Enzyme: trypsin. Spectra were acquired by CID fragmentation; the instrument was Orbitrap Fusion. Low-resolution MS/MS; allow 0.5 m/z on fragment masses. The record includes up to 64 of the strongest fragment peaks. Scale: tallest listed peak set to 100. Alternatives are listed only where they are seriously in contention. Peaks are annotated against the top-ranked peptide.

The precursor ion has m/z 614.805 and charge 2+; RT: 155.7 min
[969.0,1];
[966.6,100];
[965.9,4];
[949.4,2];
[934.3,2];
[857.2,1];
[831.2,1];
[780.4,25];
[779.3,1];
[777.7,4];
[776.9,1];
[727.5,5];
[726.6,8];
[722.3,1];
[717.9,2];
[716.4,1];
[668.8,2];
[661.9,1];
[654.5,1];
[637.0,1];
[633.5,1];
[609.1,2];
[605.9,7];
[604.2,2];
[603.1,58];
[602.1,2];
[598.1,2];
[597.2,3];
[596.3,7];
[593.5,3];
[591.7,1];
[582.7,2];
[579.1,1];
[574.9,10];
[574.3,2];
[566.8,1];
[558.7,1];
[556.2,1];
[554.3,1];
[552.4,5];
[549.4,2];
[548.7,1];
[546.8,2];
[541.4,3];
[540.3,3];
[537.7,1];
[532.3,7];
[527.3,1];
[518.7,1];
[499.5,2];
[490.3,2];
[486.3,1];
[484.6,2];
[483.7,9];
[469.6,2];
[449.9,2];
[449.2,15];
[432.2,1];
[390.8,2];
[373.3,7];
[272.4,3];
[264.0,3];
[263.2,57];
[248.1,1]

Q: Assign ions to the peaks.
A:
263.2,y2 +PF
449.2,y3 +W
596.3,y4 +M[+15.9949]
780.4,b5
966.6,b6 +W
605.9,precursor-H2O 2+
597.2,y4 13C

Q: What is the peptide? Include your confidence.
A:
1. [+229.1629]-AANFM[+15.9949]WPF	0.99

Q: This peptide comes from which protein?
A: Multisubstrate pseudouridine synthase 7 (PAPYR_1242, A0ABQ8USG0), residues 841 to 848.

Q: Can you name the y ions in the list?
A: y2, y3 and y4.

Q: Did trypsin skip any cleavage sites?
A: No missed sites.